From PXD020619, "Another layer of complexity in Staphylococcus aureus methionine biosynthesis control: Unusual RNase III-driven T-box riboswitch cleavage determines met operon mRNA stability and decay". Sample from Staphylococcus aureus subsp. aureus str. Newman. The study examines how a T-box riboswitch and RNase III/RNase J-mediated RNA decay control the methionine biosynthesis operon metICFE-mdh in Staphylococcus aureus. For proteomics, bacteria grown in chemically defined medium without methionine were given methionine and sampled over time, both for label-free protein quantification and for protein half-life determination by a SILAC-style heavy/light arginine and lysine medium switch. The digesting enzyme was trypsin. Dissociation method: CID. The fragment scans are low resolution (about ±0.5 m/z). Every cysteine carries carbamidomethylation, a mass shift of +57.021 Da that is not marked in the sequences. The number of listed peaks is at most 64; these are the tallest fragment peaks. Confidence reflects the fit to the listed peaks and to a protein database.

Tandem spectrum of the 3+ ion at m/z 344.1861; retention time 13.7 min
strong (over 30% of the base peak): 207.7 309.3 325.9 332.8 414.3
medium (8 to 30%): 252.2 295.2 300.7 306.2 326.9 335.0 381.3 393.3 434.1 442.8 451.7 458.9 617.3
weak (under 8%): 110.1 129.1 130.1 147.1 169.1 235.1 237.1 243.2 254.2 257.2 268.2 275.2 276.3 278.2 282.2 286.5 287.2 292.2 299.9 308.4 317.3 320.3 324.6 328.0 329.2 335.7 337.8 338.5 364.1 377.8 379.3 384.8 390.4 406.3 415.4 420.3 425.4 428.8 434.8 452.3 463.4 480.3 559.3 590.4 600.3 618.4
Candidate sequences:
* NHEVHPAVK	confident
Monoisotopic mass: 1029.5356 Da
Matched intensity: 47%
Backbone bonds with an ion: 8 of 8
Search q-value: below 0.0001
Protein: DUF4393 domain-containing protein (NWMN_0274, A0A0H3KFS4)
Position in protein: 137-145
Organism: Staphylococcus aureus
Marked peaks: {"y4++": 207.7, "y4": 414.3, "b5++": 309.3, "y6++": 325.9, "b3": 381.3, "b8++": 442.8, "b7++": 393.3, "y8+++": 306.2, "b5": 617.3, "b2": 252.2, "y8++": 458.9, "b4": 480.3, "y4 isotope": 415.4, "y3": 317.3, "y5++": 276.3, "b3-NH3": 364.1, "immonium H": 110.1, "b5 isotope": 618.4}